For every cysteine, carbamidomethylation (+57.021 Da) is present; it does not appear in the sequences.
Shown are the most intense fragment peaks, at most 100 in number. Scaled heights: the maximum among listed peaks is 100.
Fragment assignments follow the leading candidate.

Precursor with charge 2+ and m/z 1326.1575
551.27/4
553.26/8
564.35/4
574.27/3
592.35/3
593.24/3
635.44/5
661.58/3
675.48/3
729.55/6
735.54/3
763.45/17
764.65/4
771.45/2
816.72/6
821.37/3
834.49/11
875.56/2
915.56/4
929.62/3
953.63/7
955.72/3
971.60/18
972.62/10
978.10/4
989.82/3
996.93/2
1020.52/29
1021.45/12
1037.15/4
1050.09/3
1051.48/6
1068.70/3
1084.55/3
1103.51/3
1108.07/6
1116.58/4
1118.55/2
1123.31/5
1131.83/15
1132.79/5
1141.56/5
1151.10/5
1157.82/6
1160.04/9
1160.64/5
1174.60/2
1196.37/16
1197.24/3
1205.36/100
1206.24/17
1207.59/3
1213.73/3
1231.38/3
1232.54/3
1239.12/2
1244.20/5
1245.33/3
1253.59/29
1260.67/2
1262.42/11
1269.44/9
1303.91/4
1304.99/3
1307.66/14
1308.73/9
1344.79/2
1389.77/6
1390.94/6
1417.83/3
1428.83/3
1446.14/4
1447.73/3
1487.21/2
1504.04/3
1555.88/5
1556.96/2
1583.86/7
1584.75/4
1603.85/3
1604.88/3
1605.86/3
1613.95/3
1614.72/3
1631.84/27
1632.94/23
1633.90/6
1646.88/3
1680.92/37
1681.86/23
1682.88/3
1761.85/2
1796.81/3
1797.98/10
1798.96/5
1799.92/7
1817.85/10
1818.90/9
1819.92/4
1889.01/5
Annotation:
553.26 y(4)
763.45 y(6) +PL
1020.52 y(8) +PC
1307.66 y(11) +TGE
1583.86 y(13) +YL
1680.92 y(14) +P
1817.85 y(15) +H
1108.07 y(19)²⁺
1205.36 y(21)²⁺ +PP
1269.44 y(22)²⁺ +K
551.27 b(6)
735.54 b(8) +PS
834.49 b(9) +V
971.60 b(10) +H
1068.70 b(11) +P
1344.79 b(13) +YL
1631.84 b(16) +TGE
1889.01 b(18) +PC
1131.83 b(21)²⁺ +PLY
1160.04 b(22)²⁺ +G
1253.59 b(23)²⁺ +W
1799.92 y(15)-H2O
1196.37 y(21)-H2O²⁺
953.63 b(10)-H2O
1051.48 b(11)-NH3
1213.73 b(12)-H2O
1428.83 b(14)-NH3
1417.83 a(14)
1603.85 a(16)
972.62 b(10)+i
1021.45 y(8)+i
1308.73 y(11)+i
1584.75 y(13)+i
1632.94 b(16)+i
1681.86 y(14)+i
1818.90 y(15)+i
Potential peptides:
#1 GGKPPNPSVHPYLTGEPCPLYGWK (99%)
Chemical formula: C123H179N31O33S
Theoretical neutral mass: 2650.3002 Da
Precursor error: +0.1 ppm
Intensity explained: 66%
Protein's organism: Trypanosoma brucei
Residues the ladder does not order: P7-S8, Y12-L13, T14-E16, P17-C18, P19-L20

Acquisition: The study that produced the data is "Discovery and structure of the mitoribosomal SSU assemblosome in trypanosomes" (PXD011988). Species sampled: Trypanosoma brucei brucei TREU927. The sample: strain: TREU927; material: affinity-purified mitoribosomal small subunit assembly intermediate. Digested with trypsin. For these measurements the instrument was LTQ Orbitrap Elite. Expect fragment mass errors of up to 0.5 m/z.